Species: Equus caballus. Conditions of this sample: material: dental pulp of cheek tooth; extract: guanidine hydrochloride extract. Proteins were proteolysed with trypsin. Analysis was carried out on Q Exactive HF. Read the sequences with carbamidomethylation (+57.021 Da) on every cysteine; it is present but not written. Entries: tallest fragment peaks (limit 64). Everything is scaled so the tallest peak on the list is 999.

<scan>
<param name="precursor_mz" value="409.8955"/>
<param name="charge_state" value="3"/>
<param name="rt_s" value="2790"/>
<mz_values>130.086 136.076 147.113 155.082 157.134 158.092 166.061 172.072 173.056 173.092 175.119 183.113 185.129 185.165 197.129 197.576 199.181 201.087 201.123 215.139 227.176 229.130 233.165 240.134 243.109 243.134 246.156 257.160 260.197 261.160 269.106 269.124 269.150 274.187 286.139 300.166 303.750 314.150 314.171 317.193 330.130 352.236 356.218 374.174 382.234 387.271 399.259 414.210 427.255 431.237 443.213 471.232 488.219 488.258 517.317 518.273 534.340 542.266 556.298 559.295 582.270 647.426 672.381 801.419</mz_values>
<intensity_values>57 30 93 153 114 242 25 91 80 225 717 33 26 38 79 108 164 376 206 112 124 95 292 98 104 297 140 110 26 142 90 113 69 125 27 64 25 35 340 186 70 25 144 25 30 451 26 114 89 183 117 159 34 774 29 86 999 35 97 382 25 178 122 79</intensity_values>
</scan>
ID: AEILELAGNAAR (very high)
Modified residues: none; Molecular formula: C52H90N16O18; Calculated monoisotopic mass: 1226.6619 Da; Precursor error: +2.3 ppm; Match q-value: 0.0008; Precursor neutral mass: 1226.665 Da
Explained peaks:
  175.119 y1
  246.156 y2
  317.193 y3
  431.237 y4
  488.258 y5
  559.295 y6
  672.381 y7
  801.419 y8
  201.087 b2
  314.171 b3
  427.255 b4
  556.298 b5
  158.092 y1-NH3
  229.130 y2-NH3
  300.166 y3-NH3
  414.210 y4-NH3
  471.232 y5-NH3
  542.266 y6-NH3
  173.092 a2
  399.259 a4
  157.134 LA-CO internal
  172.072 GN internal
  185.129 LA internal
  199.181 IL-CO internal
  215.139 EI-CO internal
  227.176 IL internal
  243.109 AGN internal
  243.134 EI internal
  356.218 EIL internal